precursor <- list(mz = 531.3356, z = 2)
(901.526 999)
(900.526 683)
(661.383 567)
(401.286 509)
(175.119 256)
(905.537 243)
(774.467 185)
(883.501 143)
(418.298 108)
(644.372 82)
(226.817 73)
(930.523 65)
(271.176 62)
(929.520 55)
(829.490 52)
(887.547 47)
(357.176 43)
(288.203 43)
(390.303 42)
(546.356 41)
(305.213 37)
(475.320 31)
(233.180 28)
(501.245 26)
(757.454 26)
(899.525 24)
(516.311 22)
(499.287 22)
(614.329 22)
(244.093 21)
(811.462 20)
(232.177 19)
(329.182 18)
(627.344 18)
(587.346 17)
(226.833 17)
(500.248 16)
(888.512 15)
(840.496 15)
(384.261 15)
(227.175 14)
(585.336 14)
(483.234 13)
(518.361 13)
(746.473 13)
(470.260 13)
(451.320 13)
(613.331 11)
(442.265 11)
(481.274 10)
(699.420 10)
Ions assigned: 175.119 = y(1) +R; 288.203 = y(2) +L; 401.286 = y(3) +I; 516.311 = y(4) +D; 587.346 = y(5) +A; 644.372 = y(6) +G; 418.298 = b(1) +(tmtpro)-L; 475.320 = b(2) +G; 546.356 = b(3) +A; 661.383 = b(4) +D; 774.467 = b(5) +I; 887.547 = b(6) +L; 271.176 = y(2)-NH3; 384.261 = y(3)-NH3; 499.287 = y(4)-NH3; 627.344 = y(6)-NH3; 390.303 = a(1); 518.361 = a(3); 746.473 = a(5); 227.175 = internal-IL; 244.093 = internal-GAD; 357.176 = internal-GADI; 305.213 = intact tag
Match: (tmtpro)-LGADILR
Reliability: 0.75
Alternative assignments: (tmtpro)-LGADLLR (0.20)
Measured neutral mass: 1060.657 Da

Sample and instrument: Digestion protease: trypsin. The spectra were recorded on Orbitrap Fusion Lumos.